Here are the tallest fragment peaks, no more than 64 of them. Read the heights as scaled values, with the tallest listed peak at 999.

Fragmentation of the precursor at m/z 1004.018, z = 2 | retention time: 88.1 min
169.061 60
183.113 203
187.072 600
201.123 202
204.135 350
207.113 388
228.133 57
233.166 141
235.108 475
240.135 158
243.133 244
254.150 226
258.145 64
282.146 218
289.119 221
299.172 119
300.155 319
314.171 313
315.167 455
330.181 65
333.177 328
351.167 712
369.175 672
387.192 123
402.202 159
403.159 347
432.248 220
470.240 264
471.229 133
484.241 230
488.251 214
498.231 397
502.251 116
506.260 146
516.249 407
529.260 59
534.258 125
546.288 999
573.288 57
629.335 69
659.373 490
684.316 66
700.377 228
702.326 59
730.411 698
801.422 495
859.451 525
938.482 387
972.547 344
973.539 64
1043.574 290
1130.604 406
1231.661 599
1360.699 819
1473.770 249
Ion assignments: 169.061 -> b2-H2O | 183.113 -> int LS-H2O | 187.072 -> b2 | 201.123 -> int LS | 207.113 -> int SF-CO | 228.133 -> int LN | 235.108 -> int SF | 240.135 -> int GLS-H2O | 243.133 -> int IE | 258.145 -> int GLS | 282.146 -> b3-H2O | 299.172 -> int ALN | 300.155 -> b3 | 314.171 -> int ALE | 315.167 -> y2-H2O | 333.177 -> y2 | 369.175 -> b4-H2O | 387.192 -> b4 | 432.248 -> y3 | 506.260 -> a5 | 516.249 -> b5-H2O | 529.260 -> y4-NH3 | 534.258 -> b5 | 546.288 -> y4 | 629.335 -> b6-H2O | 659.373 -> y5 | 730.411 -> y6 | 859.451 -> y7 | 972.547 -> y8 | 1043.574 -> y9 | 1130.604 -> y10 | 1231.661 -> y11 | 1360.699 -> y12 | 1473.770 -> y13
Proposed peptides:
- EGLSFIETSALEALNVE[Carbamidomethyl]K (0.45)
- EGLSFIETSALEALNVEK[Carbamidomethyl] (0.30)
- other (0.25)

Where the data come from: Organism(s): Arabidopsis thaliana. Experimental condition: strain: Col-0; material: roots; treatment: naphthyl acetic acid; dose: 5 µM; time: 3 days after treatment (17 days growth); medium: 0.3x Murashige and Skoog, 1% sucrose, liquid; extract: anti-GFP co-immunoprecipitation of crosslinked microsomes. Enzyme used for proteolysis: trypsin. The experiment used Q Exactive as its mass spectrometer.